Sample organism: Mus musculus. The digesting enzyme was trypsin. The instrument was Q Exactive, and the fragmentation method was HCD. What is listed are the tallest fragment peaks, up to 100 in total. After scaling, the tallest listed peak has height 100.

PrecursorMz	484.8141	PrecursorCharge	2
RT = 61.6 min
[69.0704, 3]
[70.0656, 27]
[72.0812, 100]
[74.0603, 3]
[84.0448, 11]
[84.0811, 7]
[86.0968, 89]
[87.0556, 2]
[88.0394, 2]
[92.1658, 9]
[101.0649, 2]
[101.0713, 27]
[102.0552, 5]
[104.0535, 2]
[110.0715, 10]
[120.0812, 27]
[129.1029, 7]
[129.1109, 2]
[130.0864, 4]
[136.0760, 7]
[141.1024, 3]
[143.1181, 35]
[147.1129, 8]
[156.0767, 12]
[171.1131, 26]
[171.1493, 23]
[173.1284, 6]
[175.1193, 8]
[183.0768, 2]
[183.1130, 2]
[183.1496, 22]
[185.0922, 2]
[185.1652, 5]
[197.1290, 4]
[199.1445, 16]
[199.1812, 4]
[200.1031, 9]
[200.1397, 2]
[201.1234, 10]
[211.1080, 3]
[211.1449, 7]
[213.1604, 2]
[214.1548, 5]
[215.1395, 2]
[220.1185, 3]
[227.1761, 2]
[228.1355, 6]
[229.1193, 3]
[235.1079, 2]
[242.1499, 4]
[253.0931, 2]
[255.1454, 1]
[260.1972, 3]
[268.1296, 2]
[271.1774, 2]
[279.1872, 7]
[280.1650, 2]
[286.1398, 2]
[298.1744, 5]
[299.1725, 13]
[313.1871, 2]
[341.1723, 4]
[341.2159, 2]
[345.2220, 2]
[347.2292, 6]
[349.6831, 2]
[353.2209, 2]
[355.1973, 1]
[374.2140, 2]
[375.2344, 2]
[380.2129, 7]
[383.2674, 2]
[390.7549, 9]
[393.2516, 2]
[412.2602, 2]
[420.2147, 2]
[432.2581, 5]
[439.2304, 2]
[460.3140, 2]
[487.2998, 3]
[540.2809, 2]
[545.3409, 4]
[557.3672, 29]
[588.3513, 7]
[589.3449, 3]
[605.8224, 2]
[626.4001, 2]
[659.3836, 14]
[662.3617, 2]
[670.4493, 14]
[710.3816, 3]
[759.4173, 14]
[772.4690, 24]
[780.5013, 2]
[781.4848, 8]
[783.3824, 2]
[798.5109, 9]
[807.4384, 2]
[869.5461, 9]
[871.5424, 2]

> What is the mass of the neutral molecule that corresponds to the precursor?
With 1.00728 as the proton mass, (m/z − 1.00728) × 2 = 967.614 Da.

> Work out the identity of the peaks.
147.1129 → y1 +K
260.1972 → y2 +L
347.2292 → y3 +S
460.3140 → y4 +L
557.3672 → y5 +P
279.1872 → y5++
670.4493 → y6 +L
798.5109 → y7 +Q
869.5461 → y8 +A
171.1131 → b2 +VA
299.1725 → b3 +Q
412.2602 → b4 +L
129.1029 → y1-H2O
130.0864 → y1-NH3
780.5013 → y7-H2O
781.4848 → y7-NH3
390.7549 → y7-H2O++
143.1181 → a2
271.1774 → a3
173.1284 → internal-LS-CO
183.1130 → internal-LS-H2O
183.1496 → internal-LP-CO
200.1031 → internal-AQ
201.1234 → internal-LS
211.1449 → internal-LP
214.1548 → internal-QL-CO
242.1499 → internal-QL
280.1650 → internal-PLS-H2O
298.1744 → internal-PLS
313.1871 → internal-AQL
70.0656 → imm(P)
72.0812 → imm(V)
84.0448 → imm(Q-NH3)
84.0811 → imm(K-NH3)
86.0968 → imm(L/I)
101.0713 → imm(Q)

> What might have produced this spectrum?
1. VAQLPLSLK 99%

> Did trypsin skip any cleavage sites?
Missed sites: 0.